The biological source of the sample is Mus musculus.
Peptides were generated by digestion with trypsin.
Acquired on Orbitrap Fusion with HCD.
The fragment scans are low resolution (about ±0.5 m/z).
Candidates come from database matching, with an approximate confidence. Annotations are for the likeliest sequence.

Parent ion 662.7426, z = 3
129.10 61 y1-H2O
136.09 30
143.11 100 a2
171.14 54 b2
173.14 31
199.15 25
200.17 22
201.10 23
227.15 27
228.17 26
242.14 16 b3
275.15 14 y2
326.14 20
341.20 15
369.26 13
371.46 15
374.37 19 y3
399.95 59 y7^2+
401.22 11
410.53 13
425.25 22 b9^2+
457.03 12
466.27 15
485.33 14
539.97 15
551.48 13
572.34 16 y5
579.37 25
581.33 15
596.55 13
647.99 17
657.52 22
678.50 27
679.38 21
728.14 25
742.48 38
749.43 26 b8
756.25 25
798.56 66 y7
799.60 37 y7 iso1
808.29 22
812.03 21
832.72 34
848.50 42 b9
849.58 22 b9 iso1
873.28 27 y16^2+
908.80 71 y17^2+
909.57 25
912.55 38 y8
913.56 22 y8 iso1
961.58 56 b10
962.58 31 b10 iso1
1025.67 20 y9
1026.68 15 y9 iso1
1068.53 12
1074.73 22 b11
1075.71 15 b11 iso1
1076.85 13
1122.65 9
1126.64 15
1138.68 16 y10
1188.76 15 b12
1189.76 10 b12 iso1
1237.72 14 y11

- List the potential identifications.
  * AVASVAHLVILNPEVVVKK, probability 0.99

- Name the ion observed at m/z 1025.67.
  m/z 1025.67: y9, the last 9 residues (LNPEVVVKK), charge 1+.

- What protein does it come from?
  Gem (Nuclear organelle) associated protein 4 (Gemin4, Q6P6L6), residues 545 to 563.

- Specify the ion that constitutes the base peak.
  m/z 143.11 is a2: the first 2 residues (AV), charge 1+, minus CO.